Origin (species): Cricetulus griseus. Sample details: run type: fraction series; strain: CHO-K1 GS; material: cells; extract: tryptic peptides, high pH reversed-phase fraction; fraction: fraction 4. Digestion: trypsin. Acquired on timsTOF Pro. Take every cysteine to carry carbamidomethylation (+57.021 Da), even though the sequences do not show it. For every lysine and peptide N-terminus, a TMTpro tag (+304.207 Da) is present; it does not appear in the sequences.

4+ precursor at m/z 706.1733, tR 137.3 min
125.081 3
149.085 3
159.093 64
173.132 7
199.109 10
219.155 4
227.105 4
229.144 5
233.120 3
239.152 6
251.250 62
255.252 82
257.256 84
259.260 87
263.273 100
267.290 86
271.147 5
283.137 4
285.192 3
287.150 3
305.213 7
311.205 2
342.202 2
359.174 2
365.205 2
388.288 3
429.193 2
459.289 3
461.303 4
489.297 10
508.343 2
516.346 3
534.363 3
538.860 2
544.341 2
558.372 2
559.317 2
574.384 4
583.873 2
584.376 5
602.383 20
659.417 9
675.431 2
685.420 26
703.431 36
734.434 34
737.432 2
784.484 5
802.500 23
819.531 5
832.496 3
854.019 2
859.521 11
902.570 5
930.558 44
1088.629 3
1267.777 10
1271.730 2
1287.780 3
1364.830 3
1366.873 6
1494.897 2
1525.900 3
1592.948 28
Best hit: PSLTVQWLPEVTKPEGK
Match probability: 0.99
Chemical formula: C112[13C]21H216N24[15N]6O35 | Monoisotopic mass: 2820.6571 Da | Error: +2.5 ppm | Cleavages seen: 10 of 16 | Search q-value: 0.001 | Precursor neutral mass: 2820.664 Da | Cleavage: one end was not made by the enzyme | Residues whose order the peaks leave open: P1-S2, W7-L8, P9-V11, P14-E15, G16-K17
Peak labels:
- 508.343: y2
- 734.434: y4
- 583.873: y5^2+
- 1267.777: y6
- 1592.948: y9
- 489.297: b2
- 602.383: b3
- 703.431: b4
- 802.500: b5
- 930.558: b6
- 584.376: b3-H2O
- 685.420: b4-H2O
- 784.484: b5-H2O
- 461.303: a2
- 574.384: a3
- 675.431: a4
- 859.521: int(PEVTK)
- 159.093: immonium W
- 305.213: whole tag